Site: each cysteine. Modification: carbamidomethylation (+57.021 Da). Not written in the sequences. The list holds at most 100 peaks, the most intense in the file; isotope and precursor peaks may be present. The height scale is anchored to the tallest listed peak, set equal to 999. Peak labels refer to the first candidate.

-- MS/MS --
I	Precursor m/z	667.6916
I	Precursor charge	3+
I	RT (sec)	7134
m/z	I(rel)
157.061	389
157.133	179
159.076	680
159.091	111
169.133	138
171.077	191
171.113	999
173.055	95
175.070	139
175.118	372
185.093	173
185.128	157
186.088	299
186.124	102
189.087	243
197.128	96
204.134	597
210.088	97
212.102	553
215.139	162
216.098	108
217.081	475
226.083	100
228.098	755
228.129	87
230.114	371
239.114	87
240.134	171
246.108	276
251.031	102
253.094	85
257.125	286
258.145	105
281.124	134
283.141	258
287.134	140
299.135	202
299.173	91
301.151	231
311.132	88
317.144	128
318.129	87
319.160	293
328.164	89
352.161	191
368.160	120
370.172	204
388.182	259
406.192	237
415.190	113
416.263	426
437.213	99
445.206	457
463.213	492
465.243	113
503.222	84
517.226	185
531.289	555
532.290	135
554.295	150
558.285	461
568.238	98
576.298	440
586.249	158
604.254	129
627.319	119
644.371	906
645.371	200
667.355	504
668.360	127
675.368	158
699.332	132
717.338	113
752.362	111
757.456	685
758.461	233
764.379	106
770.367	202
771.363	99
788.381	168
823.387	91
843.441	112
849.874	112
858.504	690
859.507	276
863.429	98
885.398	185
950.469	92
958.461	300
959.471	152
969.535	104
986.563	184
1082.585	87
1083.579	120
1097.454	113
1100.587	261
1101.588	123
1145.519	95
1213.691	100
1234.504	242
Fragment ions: y1 (175.118), int(GGA) (186.088), a2 (189.087), int(GAT-H2O) (212.102), int(TGG) (216.098), b2 (217.081), int(GAT) (230.114), int(TGGA) (287.134), int(ALN) (299.173), b3 (318.129), y3 (416.263), y4 (531.289), y4 iso1 (532.290), b7-H2O (586.249), b7 (604.254), y5 (644.371), y5 iso1 (645.371), b8-H2O (699.332), b8 (717.338), y6 (757.456), y6 iso1 (758.461), b9-H2O (770.367), b9 (788.381), y7 (858.504), y7 iso1 (859.507), y8-NH3 (969.535), y8 (986.563), y9-H2O (1082.585), y9-NH3 (1083.579), y10 (1213.691)
Likeliest peptide: TDTGGATLALNQTLLDQIR, confident
Calculated mass: 2000.0538 Da | Precursor mass error: -0.4 ppm | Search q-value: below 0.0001 | Protein: Uncharacterized stress-induced protein (Rmet_0855, Q1LQ35) | Position in protein: 82-100

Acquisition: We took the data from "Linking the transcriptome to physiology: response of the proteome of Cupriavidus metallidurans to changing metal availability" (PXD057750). Source species: Cupriavidus metallidurans CH34. The sample: medium: Tris-buffered mineral salt medium with sodium gluconate. Protein cleavage by trypsin. For these measurements the instrument was Orbitrap Exploris 480 and fragmentation was done by HCD.